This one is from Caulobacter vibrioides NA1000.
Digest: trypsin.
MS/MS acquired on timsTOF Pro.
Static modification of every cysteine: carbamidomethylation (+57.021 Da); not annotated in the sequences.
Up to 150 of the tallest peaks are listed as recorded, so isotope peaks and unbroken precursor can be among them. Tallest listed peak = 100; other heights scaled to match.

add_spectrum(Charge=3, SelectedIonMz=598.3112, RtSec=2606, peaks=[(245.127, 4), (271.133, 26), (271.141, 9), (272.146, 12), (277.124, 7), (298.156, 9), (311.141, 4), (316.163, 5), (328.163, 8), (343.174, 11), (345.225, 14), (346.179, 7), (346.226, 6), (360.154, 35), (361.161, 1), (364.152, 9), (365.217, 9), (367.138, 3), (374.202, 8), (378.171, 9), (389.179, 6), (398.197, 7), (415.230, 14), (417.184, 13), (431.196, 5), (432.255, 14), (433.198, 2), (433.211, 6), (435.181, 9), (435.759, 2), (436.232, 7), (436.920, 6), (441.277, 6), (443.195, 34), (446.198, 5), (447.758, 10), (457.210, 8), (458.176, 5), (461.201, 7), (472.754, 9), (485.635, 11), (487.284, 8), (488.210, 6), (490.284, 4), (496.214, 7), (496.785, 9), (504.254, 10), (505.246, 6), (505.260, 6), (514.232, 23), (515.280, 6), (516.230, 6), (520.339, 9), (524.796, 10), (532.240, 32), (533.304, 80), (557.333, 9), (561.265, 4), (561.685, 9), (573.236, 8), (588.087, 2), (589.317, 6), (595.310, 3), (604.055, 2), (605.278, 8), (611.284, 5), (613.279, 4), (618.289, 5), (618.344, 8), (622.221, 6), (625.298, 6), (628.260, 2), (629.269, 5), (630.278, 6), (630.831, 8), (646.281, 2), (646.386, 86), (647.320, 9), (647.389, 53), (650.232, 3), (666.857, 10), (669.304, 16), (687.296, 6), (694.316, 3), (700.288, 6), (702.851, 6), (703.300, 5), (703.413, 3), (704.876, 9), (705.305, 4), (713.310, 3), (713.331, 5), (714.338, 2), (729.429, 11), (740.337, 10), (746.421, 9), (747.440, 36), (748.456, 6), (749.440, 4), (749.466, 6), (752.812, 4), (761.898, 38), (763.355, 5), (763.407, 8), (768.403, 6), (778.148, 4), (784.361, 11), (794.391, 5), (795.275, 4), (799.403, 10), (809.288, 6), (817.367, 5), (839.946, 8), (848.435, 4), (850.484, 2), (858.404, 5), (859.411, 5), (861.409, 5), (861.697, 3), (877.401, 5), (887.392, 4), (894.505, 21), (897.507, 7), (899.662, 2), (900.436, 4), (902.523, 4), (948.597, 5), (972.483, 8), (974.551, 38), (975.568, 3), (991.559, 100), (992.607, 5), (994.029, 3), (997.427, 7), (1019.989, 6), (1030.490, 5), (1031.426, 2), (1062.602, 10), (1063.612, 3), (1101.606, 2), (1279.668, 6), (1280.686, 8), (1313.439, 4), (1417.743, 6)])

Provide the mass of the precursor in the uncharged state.
It comes to 1791.912 Da, via (m/z − 1.00728) × 3.

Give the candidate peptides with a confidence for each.
NGVPFDTAPFTITSGIR
P(correct): 99%

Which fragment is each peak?
991.559 y(9), 646.386 y(6), 533.304 y(5), 647.389 y(6) iso1, 761.898 y(14)^2, 974.551 y(9)-NH3, 747.440 y(7), 360.154 internal-PFD, 532.240 internal-PFDTA, 894.505 y(8), 432.255 y(4), 345.225 y(3), 415.230 y(4)-NH3, 729.429 y(7)-H2O, 784.361 b(8)-H2O, 447.758 y(8)^2, 1062.602 y(10), 271.141 b(3), 364.152 internal-FDT, 365.217 y(7)-H2O^2, 839.946 y(16)^2, 328.163 internal-PFT-H2O, 487.284 y(9)-H2O^2, 630.831 y(12)-H2O^2, 461.201 internal-PFDT, 346.179 internal-PFT, 346.226 y(3) iso1, 630.278 b(6), 316.163 internal-APF, 713.331 b(7)-H2O, 245.127 internal-PF, 1063.612 y(10) iso1, 714.338 b(7)-H2O iso1, 361.161 internal-PFD iso1

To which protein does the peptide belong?
Serine hydroxymethyltransferase (glyA, Q9A8J6), residues 353 to 369.